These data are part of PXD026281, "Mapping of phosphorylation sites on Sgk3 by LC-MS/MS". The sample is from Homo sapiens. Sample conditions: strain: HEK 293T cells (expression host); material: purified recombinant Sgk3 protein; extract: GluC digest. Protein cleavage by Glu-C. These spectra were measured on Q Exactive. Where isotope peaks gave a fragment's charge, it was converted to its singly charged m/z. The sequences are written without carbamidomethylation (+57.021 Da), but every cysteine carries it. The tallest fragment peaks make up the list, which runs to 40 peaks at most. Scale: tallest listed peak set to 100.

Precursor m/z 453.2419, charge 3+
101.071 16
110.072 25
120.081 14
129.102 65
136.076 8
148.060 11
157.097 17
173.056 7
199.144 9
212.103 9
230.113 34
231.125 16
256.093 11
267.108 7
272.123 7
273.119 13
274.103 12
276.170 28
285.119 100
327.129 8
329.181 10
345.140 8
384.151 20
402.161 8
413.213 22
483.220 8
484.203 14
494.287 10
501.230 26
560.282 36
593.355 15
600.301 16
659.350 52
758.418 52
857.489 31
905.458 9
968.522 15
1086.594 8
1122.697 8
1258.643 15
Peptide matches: {"VGDTQVVVFKHE": 0.99}
Modified residues: none
Theoretical neutral mass: 1356.7038 Da
Mass error: +0.1 ppm
Cleavages seen: 10 of 11
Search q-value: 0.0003
Protein: T-complex protein 1 subunit theta (CCT8, P50990)
Species: Homo sapiens
Neutral mass: 1356.704 Da
Order not shown by the fragments: T4-Q5
Ion assignments:
101.071 16 immonium Q
110.072 25 immonium H
120.081 14 immonium F
129.102 65 a2
136.076 8 ?
148.060 11 y1
157.097 17 b2
173.056 7 internal GD
199.144 9 internal VV
212.103 9 internal TQ-H2O
230.113 34 internal TQ
231.125 16 ?
256.093 11 internal GDT-H2O
267.108 7 y2-H2O
272.123 7 b3
273.119 13 ?
274.103 12 internal GDT
276.170 28 internal FK
285.119 100 y2
327.129 8 internal DTQ-H2O
329.181 10 internal TQV
345.140 8 internal DTQ
384.151 20 ?
402.161 8 internal GDTQ
413.213 22 y3
483.220 8 b5-H2O
484.203 14 b5-NH3
494.287 10 ?
501.230 26 b5
560.282 36 y4
593.355 15 ?
600.301 16 b6
659.350 52 y5
758.418 52 y6
857.489 31 y7
905.458 9 ?
968.522 15 y8-NH3
1086.594 8 y9
1122.697 8 ?
1258.643 15 y11